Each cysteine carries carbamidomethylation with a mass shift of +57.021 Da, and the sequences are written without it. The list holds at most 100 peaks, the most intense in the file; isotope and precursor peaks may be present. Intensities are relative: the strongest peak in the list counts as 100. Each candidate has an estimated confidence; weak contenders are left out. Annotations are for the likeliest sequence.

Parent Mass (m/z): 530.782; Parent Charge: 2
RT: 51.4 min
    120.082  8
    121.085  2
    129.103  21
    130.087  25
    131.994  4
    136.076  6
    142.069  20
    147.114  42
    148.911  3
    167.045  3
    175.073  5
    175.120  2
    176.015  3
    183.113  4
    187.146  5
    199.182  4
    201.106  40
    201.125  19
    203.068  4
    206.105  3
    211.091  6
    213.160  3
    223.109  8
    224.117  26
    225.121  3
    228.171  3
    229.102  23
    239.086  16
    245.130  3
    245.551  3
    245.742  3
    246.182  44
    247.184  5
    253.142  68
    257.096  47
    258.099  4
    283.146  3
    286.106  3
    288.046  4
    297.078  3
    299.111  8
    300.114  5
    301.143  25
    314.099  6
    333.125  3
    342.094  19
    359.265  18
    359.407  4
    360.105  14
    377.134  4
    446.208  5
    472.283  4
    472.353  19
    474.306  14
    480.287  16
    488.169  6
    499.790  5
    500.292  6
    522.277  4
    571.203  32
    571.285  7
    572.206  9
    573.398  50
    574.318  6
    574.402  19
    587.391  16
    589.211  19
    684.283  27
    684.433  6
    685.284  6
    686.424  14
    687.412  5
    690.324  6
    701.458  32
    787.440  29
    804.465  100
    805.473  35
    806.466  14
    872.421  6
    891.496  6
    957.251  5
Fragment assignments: y1 +K at 147.11, y2 +V at 246.18, y3 +I at 359.27, y1-H2O at 129.10, y1-NH3 at 130.09, y2-H2O at 228.17, b6-H2O at 684.28, y2 isotope at 247.18, b6-H2O isotope at 685.28
Candidates:
1. [Acetyl]-TINTDDIVK: probable, 90%
Elemental formula: C45H77N11O18
Theoretical neutral mass: 1059.5448 Da
Bond coverage: 3 of 8
Precursor neutral mass: 1059.549 Da
Order taken from the database: T1-D6

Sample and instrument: In terms of species, the sample is from Homo sapiens. Fragmented by HCD.